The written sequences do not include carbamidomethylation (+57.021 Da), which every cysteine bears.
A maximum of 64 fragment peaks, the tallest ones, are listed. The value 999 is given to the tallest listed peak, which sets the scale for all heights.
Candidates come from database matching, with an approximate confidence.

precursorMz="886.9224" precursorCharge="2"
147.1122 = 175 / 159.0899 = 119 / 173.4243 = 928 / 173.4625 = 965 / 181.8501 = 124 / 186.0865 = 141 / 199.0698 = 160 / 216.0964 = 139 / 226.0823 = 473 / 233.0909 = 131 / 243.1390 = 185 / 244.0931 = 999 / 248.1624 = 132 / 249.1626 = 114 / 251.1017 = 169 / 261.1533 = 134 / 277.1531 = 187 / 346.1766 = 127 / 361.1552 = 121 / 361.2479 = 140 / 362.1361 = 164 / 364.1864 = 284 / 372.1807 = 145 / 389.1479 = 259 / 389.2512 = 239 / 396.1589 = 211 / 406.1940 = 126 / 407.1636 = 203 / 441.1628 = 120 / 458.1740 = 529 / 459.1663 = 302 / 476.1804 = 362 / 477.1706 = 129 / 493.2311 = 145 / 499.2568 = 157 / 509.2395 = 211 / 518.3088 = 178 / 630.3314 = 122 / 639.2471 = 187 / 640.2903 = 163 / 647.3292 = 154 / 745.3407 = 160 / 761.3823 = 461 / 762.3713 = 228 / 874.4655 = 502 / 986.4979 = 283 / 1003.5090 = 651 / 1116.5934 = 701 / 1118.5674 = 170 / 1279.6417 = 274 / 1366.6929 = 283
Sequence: ENYSYIEINEENKK [99%]
PTMs: none
Theoretical neutral mass: 1771.8265 Da
Precursor mass error: +2.1 ppm
Intensity explained: 51%
Backbone bonds with an ion: 10 of 13
Source protein: N-acetyltransferase domain-containing protein (HMPREF0397_0176, D5RAE1)
Neutral mass: 1771.830 Da
Order not fixed by the main ion series: E1-N2, N12-K13
Peaks accounted for:
y1: 147.11
a2: 216.10
b2-18: 226.08
internal YS-18: 233.09
b2: 244.09
internal YI-28: 249.16
internal YS: 251.10
internal YI: 277.15
internal SYI-18: 346.18
internal SYI: 364.19
b3-18: 389.15
y3: 389.25
b4-18: 476.18
internal SYIE: 493.23
b5-18: 639.25
y5: 647.33
y6: 761.38
y7: 874.47
y8: 1003.51
y9: 1116.59
y10: 1279.64
y11: 1366.69

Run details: The sample originates from Fusobacterium nucleatum subsp. nucleatum ATCC 23726. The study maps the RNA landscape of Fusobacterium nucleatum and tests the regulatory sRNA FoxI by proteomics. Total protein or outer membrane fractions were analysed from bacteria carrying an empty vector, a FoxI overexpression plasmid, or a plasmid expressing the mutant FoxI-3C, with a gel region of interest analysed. Experimental condition: strain: ATCC 23726. Enzyme used for proteolysis: trypsin. The mass spectrometer used was Orbitrap Fusion, with HCD as the fragmentation method.